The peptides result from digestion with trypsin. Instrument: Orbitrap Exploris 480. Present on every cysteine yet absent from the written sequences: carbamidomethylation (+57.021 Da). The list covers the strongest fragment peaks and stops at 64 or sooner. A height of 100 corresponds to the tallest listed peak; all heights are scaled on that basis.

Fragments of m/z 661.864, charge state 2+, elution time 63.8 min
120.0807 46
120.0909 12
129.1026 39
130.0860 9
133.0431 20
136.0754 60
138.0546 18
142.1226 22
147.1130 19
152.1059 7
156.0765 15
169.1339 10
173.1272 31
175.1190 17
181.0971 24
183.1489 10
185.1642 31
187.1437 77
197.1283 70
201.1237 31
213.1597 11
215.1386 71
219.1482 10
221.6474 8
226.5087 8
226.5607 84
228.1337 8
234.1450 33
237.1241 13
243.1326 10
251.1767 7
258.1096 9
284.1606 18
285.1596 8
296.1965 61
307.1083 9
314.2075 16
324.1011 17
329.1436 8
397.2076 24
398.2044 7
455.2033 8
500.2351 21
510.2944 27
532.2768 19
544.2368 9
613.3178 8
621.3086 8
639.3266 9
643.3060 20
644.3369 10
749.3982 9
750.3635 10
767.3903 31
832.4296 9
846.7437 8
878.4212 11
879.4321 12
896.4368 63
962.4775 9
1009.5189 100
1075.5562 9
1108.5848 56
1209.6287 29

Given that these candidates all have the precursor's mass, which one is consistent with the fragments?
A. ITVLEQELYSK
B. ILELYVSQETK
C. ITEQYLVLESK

Result: A, ITVLEQELYSK. Matching b and y ions: 12 for A, 3 for B and 5 for C.

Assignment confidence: 99%
Matched peaks:
y1	147.1130
y2	234.1450
y3	397.2076
y4	510.2944
y5	639.3266
y6	767.3903
y7	896.4368
y8	1009.5189
y9	1108.5848
y10	1209.6287
b2	215.1386
b3	314.2075
y1-H2O	129.1026
y1-NH3	130.0860
y6-NH3	750.3635
y7-H2O	878.4212
b2-H2O	197.1283
b3-H2O	296.1965
a2	187.1437
int TV-CO	173.1272
int VL-CO	185.1642
int TV	201.1237
int VL	213.1597
int LE	243.1326
int EQ	258.1096
int LEQE	500.2351
imm(Y)	136.0754